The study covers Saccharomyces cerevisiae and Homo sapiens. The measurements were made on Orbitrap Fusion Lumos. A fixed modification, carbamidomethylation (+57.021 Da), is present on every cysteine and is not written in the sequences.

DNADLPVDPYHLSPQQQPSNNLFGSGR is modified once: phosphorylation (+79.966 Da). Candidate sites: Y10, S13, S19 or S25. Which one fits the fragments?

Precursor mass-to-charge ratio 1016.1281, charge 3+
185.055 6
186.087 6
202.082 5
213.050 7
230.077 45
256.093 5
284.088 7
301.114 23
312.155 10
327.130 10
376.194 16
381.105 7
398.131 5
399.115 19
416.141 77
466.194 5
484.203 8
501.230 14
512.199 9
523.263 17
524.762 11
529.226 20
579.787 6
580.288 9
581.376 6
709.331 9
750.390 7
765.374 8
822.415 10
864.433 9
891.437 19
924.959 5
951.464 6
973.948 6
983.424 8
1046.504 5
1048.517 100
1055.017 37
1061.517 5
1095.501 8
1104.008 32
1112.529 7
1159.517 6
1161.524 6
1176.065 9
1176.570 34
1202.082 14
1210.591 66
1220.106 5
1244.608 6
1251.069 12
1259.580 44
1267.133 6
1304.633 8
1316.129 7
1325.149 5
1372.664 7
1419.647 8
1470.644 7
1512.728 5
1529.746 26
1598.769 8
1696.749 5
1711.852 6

y17++ at 973.948 and y15 at 1696.749 can be explained by S13 but not by Y10. y10 at 1048.517, y11 at 1176.570 and y14 at 1529.746: consistent with S13, not with S19. On the basis of y10 at 1048.517, y11 at 1176.570 and y14 at 1529.746, the site that fits is S13, not S25. The site of modification is S13; the peptide is DNADLPVDPYHLS[Phospho]PQQQPSNNLFGSGR.

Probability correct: 0.99
Peaks accounted for: y10 (1048.52); b4 (416.14); y22-H3PO4++ (1210.59); b2 (230.08); y22++ (1259.58); y19-H3PO4++ (1055.02); y11 (1176.57); y19++ (1104.01); y14 (1529.75); b3 (301.11); b5 (529.23); b4-NH3 (399.12); y5 (523.26); y4 (376.19); a5 (501.23); y22-NH3++ (1251.07); y10++ (524.76); int(PVD) (312.16); b5-NH3 (512.20); y8 (864.43); int(PVDPYH) (709.33); b13-H3PO4 (1419.65); y19-NH3++ (1095.50); y15-H3PO4 (1598.77); y12 (1304.63); y14++ (765.37); y20-H3PO4++ (1112.53); y7 (750.39); y23++ (1316.13); b3-NH3 (284.09); b2-NH3 (213.05); y9 (951.46); y20++ (1161.52); int(NA) (186.09); y16-H3PO4 (1711.85); y11-H2O++ (579.79); y17++ (973.95); y23-H3PO4++ (1267.13); y17-H3PO4++ (924.96); y14-NH3 (1512.73); a2 (202.08); y15 (1696.75); b4-H2O (398.13)